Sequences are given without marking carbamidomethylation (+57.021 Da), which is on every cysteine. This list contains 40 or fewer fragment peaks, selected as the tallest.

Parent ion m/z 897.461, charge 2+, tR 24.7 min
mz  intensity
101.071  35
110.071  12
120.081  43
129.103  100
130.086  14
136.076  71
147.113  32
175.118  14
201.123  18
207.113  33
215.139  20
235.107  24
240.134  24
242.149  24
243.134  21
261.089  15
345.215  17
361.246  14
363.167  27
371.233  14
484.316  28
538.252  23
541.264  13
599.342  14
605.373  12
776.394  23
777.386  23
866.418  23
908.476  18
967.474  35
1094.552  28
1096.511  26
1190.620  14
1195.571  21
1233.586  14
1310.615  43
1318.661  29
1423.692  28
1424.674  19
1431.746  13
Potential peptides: {"LEKLDVETGATVEFDK": "99%"}
Modified residues: none
Calculated mass: 1792.9095 Da
Matched intensity: 52%
Cleavages seen: 9 of 15
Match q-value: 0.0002
Protein: Large ribosomal subunit protein bL21 (rplU, Q9KUT0)
Residues the ladder does not order: L1-E2, G9-V12, E13-D15
Matched peaks: 120.081 F immonium, 129.103 y1-H2O, 130.086 y1-NH3, 147.113 y1, 201.123 internal-TV, 215.139 a2, 243.134 b2, 371.233 b3, 484.316 b4, 538.252 y4, 599.342 b5, 776.394 y14²⁺, 866.418 y8, 967.474 y9, 1096.511 y10, 1195.571 y11, 1310.615 y12, 1423.692 y13

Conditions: The sample comes from Vibrio cholerae O1 biovar El Tor str. N16961. Sample details: strain: N16961; material: membrane fraction; fraction: gel band 10. The peptides result from digestion with trypsin. Measurements were performed with Orbitrap Fusion Lumos as the instrument.